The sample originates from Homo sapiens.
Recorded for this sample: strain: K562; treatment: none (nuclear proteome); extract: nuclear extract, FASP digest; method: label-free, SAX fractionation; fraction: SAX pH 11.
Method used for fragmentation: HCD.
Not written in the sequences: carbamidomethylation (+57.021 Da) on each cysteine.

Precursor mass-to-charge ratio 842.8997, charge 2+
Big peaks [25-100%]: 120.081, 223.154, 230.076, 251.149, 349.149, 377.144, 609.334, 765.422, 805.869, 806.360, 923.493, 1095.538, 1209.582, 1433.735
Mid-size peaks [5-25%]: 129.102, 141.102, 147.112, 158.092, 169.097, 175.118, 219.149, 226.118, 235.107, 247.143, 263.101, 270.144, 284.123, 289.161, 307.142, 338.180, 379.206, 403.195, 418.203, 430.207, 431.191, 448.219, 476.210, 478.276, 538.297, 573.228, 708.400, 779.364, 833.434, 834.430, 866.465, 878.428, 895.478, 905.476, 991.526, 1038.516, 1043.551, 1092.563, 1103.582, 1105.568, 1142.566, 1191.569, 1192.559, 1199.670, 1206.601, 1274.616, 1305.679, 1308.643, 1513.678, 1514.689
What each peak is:
175.118  y(1) +R
338.180  y(2) +Y
538.297  y(4) +SI
609.334  y(5) +A
708.400  y(6) +V
765.422  y(7) +G
866.465  y(8) +T
923.493  y(9) +G
1038.516  y(10) +D
1095.538  y(11) +G
1209.582  y(12) +N
1308.643  y(13) +V
230.076  b(3) +GGD
377.144  b(4) +F
476.210  b(5) +V
158.092  y(1)-17
905.476  y(9)-18
1191.569  y(12)-18
1192.559  y(12)-17
805.869  y(16)-17(2+)
573.228  b(6)-17
349.149  a(4)
448.219  a(5)
219.149  int FV-28
235.107  int DF-28
247.143  int FV
263.101  int DF
120.081  F immonium
Peptide: GGDFVNGDGTGVASIYR - high
Matched intensity: 59%; Precursor neutral mass: 1683.785 Da; Residues whose order the peaks leave open: G1-D3, S14-I15